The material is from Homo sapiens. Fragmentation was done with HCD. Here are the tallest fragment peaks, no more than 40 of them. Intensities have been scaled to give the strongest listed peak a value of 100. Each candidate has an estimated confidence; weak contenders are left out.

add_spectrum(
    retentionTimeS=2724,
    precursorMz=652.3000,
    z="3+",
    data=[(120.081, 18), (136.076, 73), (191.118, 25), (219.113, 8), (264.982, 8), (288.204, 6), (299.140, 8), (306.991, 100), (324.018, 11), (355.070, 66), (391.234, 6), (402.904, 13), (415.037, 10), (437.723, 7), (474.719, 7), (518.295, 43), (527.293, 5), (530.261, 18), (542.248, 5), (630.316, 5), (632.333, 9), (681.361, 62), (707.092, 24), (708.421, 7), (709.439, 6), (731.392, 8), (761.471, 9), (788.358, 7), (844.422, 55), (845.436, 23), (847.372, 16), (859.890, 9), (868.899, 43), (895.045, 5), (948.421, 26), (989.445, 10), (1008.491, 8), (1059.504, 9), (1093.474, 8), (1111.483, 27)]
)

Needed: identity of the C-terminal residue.
R, that is, arginine.

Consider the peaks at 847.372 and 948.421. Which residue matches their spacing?
Taking the difference yields 101.049, in agreement with threonine (T), residue mass 101.048.

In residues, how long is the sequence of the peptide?
Its length is 15 residues.

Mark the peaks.
288.20 [y2]; 518.30 [y4]; 681.36 [y5]; 844.42 [y6]; 868.90 [y13++]; 219.11 [b2]; 847.37 [b7]; 948.42 [b8]; 474.72 [b8++]; 1111.48 [b9]; 859.89 [y13-H2O++]; 1093.47 [b9-H2O]; 191.12 [a2]; 120.08 [imm. F]; 136.08 [imm. Y]

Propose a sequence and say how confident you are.
AFYEHAQTYYYTEIR (90%)

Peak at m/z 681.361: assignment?
m/z 681.361 is assigned as y5, that is, the last 5 residues (YTEIR), charge 1+.

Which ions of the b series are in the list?
b2, b7, b8 and b9.